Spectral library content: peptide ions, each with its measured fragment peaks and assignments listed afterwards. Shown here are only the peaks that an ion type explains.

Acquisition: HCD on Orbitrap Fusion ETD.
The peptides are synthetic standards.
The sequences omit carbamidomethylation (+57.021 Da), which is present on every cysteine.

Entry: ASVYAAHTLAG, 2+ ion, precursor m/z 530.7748
<peaks>
> 914.474 19 <b9>
> 902.469 21 <y9>
> 896.461 23 <b9-H2O>
> 803.403 100 <y8>
> 801.394 21 <b8>
> 785.388 17 <y8-H2O>
> 783.382 12 <b8-H2O>
> 640.340 47 <y7>
> 622.331 8 <y7-H2O>
> 569.301 17 <y6>
> 498.266 19 <y5>
> 443.203 12 <internal YAAH>
> 423.235 9 <internal AHTL>
> 381.188 11 <internal AAHT>
> 280.140 8 <internal AAH>
> 263.139 11 <internal VY>
> 258.144 12 <b3>
> 240.134 87 <b3-H2O>
> 235.144 22 <internal VY-CO>
> 187.107 9 <internal SV>
> 159.112 15 <internal SV-CO>
> 159.076 33 <b2>
> 147.076 43 <y2>
> 136.076 27 <Y immonium>
> 131.081 20 <a2>
> 110.071 12 <H immonium>
</peaks>
Confidence: high

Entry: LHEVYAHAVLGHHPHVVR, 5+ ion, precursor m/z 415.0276
<peaks>
> 607.366 39 <y5>
> 531.619 6 <y14+++>
> 526.296 10 <y9++>
> 510.315 10 <y4>
> 469.754 12 <y8++>
> 461.233 12 <b8++>
> 392.411 13 <y17^5>
> 380.192 6 <b3>
> 373.255 18 <y3>
> 372.715 15 <y6++>
> 304.187 17 <y5++>
> 274.187 14 <y2>
> 267.107 6 <internal HE>
> 255.659 10 <y4++>
> 251.150 22 <b2>
> 235.118 12 <internal HP>
> 209.103 5 <internal AH>
> 175.119 21 <y1>
> 136.075 34 <Y immonium>
> 110.071 100 <H immonium>
</peaks>
Confidence: high

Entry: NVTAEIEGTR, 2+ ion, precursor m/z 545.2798
<peaks>
> 876.441 100 <y8>
> 858.431 3 <y8-H2O>
> 775.390 21 <y7>
> 704.358 17 <y6>
> 575.315 12 <y5>
> 536.273 9 <precursor-H2O++>
> 462.227 4 <y4>
> 429.717 3 <y8-H2O++>
> 368.195 3 <b4-H2O>
> 333.187 7 <y3>
> 315.165 3 <b3>
> 297.155 2 <b3-H2O>
> 214.119 19 <b2>
> 186.123 55 <a2>
> 175.119 7 <y1>
> 173.091 4 <internal TA>
> 155.081 3 <internal TA-H2O>
</peaks>
Confidence: high